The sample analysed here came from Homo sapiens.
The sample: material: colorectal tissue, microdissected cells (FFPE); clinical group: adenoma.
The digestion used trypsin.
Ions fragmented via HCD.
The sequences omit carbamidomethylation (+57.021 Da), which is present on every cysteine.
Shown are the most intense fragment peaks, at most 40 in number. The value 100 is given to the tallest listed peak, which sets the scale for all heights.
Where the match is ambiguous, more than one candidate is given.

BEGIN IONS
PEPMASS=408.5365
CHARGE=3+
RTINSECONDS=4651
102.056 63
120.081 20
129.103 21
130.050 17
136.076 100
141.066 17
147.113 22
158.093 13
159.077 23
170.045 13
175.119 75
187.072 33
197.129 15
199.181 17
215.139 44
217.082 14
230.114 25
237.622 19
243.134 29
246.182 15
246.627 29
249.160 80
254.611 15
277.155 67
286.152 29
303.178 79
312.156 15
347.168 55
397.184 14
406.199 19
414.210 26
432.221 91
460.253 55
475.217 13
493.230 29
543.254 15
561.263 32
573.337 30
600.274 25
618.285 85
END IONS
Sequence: YLESLGEEQR, probability 99%
Elemental formula: C52H82N14O20
Calculated mass: 1222.5830 Da
Organism: Homo sapiens
Observed mass: 1222.588 Da
Ion assignments: 175.119 y_1 | 303.178 y_2 | 432.221 y_3 | 561.263 y_4 | 618.285 y_5 | 277.155 b_2 | 406.199 b_3 | 493.230 b_4 | 158.093 y_1-NH3 | 286.152 y_2-NH3 | 414.210 y_3-H2O | 543.254 y_4-H2O | 600.274 y_5-H2O | 475.217 b_4-H2O | 249.160 a_2 | 159.077 int. GE-CO | 187.072 int. GE | 215.139 int. LE-CO | 217.082 int. ES | 243.134 int. LE | 102.056 immonium E | 136.076 immonium Y